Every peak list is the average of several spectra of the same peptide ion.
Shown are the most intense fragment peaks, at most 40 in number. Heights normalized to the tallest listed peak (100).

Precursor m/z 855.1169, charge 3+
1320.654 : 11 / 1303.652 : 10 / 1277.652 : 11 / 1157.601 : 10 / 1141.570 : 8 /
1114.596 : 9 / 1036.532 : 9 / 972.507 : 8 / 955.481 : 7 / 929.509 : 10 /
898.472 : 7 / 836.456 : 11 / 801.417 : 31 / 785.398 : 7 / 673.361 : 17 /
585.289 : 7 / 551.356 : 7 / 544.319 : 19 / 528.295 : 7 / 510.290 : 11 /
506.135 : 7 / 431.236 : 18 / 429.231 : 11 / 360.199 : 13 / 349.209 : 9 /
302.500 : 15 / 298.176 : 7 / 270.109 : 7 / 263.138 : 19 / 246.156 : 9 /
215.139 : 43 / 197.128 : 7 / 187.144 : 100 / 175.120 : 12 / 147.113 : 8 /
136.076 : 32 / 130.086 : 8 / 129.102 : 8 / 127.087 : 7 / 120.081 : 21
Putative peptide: TIVDVLDATTTLYNAK[Carbamyl]QELANAR (confidence 0.99)
Calculated monoisotopic mass: 2562.3289 Da
Share of listed intensity explained: 65%
Backbone bonds with an ion: 13 of 22
Protein: Outer membrane protein TolC (tolC, P02930)
Species: Escherichia coli
Peaks accounted for:
1320.654 : 11 y11 / 1303.652 : 10 y11-NH3 / 1277.652 : 11 none / 1157.601 : 10 y10 / 1141.570 : 8 none /
1114.596 : 9 none / 1036.532 : 9 none / 972.507 : 8 y8 / 955.481 : 7 y8-NH3 / 929.509 : 10 none /
898.472 : 7 none / 836.456 : 11 none / 801.417 : 31 y7 / 785.398 : 7 none / 673.361 : 17 y6 /
585.289 : 7 none / 551.356 : 7 none / 544.319 : 19 y5 / 528.295 : 7 b5 / 510.290 : 11 b5-H2O /
506.135 : 7 none / 431.236 : 18 y4 / 429.231 : 11 b4 / 360.199 : 13 y3 / 349.209 : 9 none /
302.500 : 15 none / 298.176 : 7 none / 270.109 : 7 none / 263.138 : 19 none / 246.156 : 9 y2 /
215.139 : 43 b2 / 197.128 : 7 b2-H2O / 187.144 : 100 a2 / 175.120 : 12 y1 / 147.113 : 8 none /
136.076 : 32 imm. Y / 130.086 : 8 none / 129.102 : 8 none / 127.087 : 7 none / 120.081 : 21 none

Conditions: The material is from Escherichia coli. Spectra were acquired by HCD fragmentation.